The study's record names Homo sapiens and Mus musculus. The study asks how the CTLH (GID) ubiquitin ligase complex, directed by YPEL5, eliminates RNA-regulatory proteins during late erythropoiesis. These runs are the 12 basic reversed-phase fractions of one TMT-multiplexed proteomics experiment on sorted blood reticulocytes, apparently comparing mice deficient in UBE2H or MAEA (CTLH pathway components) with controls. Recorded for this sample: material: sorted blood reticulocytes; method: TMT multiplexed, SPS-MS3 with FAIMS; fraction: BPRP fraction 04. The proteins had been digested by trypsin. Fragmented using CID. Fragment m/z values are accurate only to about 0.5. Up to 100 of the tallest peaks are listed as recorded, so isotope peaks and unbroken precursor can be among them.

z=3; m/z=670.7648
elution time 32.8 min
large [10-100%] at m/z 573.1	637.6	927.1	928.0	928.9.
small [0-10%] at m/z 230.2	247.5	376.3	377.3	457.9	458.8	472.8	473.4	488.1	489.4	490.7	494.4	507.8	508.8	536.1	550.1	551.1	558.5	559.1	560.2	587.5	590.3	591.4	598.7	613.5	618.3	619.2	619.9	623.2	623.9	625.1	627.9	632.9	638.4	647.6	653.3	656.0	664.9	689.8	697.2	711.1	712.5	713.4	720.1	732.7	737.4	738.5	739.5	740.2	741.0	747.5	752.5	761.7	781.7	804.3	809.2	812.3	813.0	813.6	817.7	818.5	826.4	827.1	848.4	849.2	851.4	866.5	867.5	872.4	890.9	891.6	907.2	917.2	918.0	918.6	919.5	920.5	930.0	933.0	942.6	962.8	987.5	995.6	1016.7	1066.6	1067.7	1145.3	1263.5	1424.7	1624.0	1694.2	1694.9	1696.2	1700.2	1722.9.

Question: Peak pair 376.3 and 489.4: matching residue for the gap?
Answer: A difference of 113.1 is observed; it matches leucine or isoleucine (L/I), residue mass 113.1.

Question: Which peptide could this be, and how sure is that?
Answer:
#1 [TMT6plex]-K[TMT6plex]K[TMT6plex]AEEFTLK[TMT6plex] [0.99]

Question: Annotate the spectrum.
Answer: 637.6: b5²⁺, 573.1: b4²⁺, 737.4: y4, 866.5: y5, 818.5: b8²⁺, 761.7: b7²⁺, 711.1: b6²⁺, 590.3: y3, 664.9: p-H2O³⁺, 712.5: y8²⁺, 376.3: y1, 752.5: b7-H2O²⁺, 489.4: y2, 738.5: y4+i, 867.5: y5+i, 591.4: y3+i, 377.3: y1+i

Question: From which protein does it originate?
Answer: Ubiquitin/ISG15-conjugating enzyme E2 L6 (Ube2l6, Q9QZU9, Mus musculus), residues 138 to 146.

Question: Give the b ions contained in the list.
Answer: b4, b5, b6, b7 and b8.

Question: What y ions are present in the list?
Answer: y1, y2, y3, y4, y5 and y8.

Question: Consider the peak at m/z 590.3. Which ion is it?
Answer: The peak at m/z 590.3 is the ion y3, which here means the last 3 residues (TLK), charge 1+.